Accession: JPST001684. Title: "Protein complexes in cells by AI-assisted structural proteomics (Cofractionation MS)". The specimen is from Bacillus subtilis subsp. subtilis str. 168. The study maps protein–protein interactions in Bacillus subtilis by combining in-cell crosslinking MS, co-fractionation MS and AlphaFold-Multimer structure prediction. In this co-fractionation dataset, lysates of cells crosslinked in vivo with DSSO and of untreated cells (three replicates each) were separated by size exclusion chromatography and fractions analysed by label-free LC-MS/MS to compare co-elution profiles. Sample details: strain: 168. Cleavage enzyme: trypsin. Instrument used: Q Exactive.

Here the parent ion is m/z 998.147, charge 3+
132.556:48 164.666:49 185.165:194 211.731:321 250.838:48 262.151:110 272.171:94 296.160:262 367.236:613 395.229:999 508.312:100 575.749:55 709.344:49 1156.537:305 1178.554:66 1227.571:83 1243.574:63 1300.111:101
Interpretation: (pyro)-QALVIEGSDVLANHFGMAPGMLTEHESR 90%
Modifications: cyclisation to pyroglutamate on the N-terminus | Formula: C129H202N36O42S2 | Matched intensity: 71% | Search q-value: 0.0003 | From protein: Putative competence-damage inducible protein (cinA, P46323) | Location: 121-148 | Order taken from the database: Q1-L3, G7-M17, P19-E26, S27-R28
Interpreted peaks:
132.556 48 none
164.666 49 none
185.165 194 none
211.731 321 none
250.838 48 none
262.151 110 y2
272.171 94 none
296.160 262 b3
367.236 613 a4
395.229 999 b4
508.312 100 b5
575.749 55 none
709.344 49 none
1156.537 305 y10
1178.554 66 y22^2+
1227.571 83 y11
1243.574 63 none
1300.111 101 none